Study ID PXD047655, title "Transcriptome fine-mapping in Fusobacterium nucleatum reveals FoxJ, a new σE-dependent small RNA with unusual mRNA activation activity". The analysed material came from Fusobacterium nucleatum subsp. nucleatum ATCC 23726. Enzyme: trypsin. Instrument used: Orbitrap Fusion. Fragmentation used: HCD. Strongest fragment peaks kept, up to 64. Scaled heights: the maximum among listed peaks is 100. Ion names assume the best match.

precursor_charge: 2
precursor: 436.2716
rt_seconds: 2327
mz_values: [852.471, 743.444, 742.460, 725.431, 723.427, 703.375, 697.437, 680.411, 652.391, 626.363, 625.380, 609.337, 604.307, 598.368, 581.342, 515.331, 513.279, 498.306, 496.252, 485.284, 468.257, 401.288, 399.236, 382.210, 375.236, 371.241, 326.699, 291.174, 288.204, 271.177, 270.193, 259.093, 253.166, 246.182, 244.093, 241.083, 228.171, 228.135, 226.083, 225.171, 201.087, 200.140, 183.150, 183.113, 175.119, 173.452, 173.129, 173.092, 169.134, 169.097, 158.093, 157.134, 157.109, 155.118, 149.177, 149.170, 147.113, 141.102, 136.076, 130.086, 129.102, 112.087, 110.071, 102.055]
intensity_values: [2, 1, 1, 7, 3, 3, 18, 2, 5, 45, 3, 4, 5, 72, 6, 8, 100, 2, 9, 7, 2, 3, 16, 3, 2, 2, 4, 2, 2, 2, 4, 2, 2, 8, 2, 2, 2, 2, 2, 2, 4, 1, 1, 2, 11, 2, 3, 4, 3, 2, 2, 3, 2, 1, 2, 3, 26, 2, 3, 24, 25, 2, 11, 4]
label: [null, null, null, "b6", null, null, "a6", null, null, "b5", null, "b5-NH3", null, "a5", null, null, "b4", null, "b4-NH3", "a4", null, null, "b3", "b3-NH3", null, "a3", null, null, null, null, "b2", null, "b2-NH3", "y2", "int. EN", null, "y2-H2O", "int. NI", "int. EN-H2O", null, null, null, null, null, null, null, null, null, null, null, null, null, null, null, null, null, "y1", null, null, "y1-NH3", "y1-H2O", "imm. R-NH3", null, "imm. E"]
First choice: RIENIVK (secure, 98%)
Calculated mass: 870.5287 Da | Bond coverage: 5 of 6 | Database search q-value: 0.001 | Protein: Glutamate--tRNA ligase (gltX, D5RCA1) | Location: 504-510 | Residues the ladder does not order: R1-I2
Probable second peptide in the scan: KAEEEAHNLIR (3+, m/z 437.23): 175.12: y1 | 200.14: b2 | 288.20: y2 | 401.29: y3 | 515.33: y4 | 652.39: y5 | 723.43: y6 | 852.47: y7